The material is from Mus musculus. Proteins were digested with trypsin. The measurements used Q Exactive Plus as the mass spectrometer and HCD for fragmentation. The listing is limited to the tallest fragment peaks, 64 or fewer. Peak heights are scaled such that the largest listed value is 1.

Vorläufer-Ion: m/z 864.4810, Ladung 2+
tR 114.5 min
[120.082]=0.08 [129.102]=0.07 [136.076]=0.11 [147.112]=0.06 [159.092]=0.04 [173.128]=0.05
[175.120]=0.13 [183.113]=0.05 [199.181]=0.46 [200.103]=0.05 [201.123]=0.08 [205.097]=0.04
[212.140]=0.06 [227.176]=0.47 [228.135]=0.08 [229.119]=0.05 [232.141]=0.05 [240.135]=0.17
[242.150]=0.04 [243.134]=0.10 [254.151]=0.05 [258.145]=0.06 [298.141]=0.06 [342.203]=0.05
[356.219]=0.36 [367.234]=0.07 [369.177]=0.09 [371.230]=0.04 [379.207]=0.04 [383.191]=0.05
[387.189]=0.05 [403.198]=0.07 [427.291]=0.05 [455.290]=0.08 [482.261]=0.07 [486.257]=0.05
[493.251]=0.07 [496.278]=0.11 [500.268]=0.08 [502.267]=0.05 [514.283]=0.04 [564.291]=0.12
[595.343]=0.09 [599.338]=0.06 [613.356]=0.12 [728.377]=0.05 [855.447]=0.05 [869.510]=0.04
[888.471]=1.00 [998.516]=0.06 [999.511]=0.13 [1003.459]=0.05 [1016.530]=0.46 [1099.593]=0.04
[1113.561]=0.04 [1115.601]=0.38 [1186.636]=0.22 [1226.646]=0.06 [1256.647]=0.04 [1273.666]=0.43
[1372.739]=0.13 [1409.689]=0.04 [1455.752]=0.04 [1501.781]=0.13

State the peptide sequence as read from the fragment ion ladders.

For precursor m/z 864.4810 and charge 2+: neutral mass 1726.947 Da.

y ladder, read from the C-terminal end, beginning with water plus a proton (19.018):
y1 175.120: +156.102 = R
y2 232.141: +57.021 = G
y3 379.207: +147.066 = F
y4 493.251: +114.044 = N
y5 564.291: +71.040 = A
y 888.471: +324.180 = a stretch of undetermined residues
y 1016.530: +128.059 = Q
y 1115.601: +99.071 = V
y 1186.636: +71.035 = A
y 1273.666: +87.030 = S
y 1372.739: +99.073 = V
y 1501.781: +129.042 = E
Last y -> MH+ (whole peptide): 226.17 = perhaps L/I + L/I

With a proton (1.007) as the starting point, the b ladder from the N-terminus reads:
b2 227.176: +226.169 = perhaps L/I + L/I
b3 356.219: +129.043 = E
b4 455.290: +99.071 = V
b6 613.356: +158.066 = a gap (could be A + S, or G + T, in either order)

So far the sequence reads [gap 226.169]EVSAVQ[gap 324.180]ANFGR, with masses in place of the unread parts.

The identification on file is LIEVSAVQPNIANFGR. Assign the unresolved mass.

226.169: LI, 226.168 by calculation
324.180: PNI, 324.180 by calculation
Total: 1726.937 Da calculated, 1726.947 Da from the precursor.

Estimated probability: 0.99
Labelled peaks:
120.082: immonium F
175.120: y1
199.181: a2
201.123: internal EV-CO
205.097: internal FG
227.176: b2
228.135: internal VQ
229.119: internal EV
232.141: y2
240.135: internal VSA-H2O
243.134: internal IE
258.145: internal VSA
342.203: internal IEV
356.219: b3
379.207: y3
387.189: internal EVSA
427.291: a4
455.290: b4
493.251: y4
564.291: y5
595.343: b6-H2O
613.356: b6
888.471: y8
999.511: y9-NH3
1016.530: y9
1115.601: y10
1186.636: y11
1256.647: y12-NH3
1273.666: y12
1372.739: y13
1501.781: y14